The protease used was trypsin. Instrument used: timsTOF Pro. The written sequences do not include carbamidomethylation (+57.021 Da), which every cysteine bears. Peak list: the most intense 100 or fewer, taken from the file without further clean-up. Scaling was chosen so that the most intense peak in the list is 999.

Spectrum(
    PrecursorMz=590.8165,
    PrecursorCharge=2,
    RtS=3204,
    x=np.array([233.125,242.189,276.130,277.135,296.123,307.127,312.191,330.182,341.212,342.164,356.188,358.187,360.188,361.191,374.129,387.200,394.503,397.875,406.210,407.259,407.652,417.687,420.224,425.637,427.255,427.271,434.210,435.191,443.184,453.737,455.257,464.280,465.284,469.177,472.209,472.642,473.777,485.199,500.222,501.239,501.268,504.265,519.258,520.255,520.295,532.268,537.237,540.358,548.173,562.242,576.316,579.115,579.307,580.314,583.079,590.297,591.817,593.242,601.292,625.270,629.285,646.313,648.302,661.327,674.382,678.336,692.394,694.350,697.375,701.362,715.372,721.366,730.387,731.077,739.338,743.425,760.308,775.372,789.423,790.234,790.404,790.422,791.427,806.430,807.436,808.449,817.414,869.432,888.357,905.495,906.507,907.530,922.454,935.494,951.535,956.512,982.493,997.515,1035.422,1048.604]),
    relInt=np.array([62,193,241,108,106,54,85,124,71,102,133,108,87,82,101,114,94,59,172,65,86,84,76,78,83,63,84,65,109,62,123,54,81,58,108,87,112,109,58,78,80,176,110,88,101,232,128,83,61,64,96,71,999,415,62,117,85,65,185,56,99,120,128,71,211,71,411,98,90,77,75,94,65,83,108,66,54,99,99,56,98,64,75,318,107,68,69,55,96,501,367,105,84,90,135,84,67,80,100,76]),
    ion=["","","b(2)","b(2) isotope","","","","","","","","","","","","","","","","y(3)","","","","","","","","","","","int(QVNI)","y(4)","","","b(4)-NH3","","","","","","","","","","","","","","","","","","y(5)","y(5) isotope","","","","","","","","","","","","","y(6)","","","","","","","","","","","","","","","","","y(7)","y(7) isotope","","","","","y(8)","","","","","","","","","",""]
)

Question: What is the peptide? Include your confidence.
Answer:
#1 FQVNIN(+0.98)GFLK: 99%

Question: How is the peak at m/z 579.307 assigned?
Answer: m/z 579.307 is labelled y(5), which refers to the last 5 residues (NGFLK), charge 1+.

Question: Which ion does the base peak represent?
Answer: The ion at m/z 579.307 is y(5), corresponding to the last 5 residues (NGFLK), charge 1+.

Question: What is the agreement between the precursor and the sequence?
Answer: Calculated m/z: 590.8217; error: -8.8 ppm.

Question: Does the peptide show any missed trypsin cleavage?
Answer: Missed sites: 0.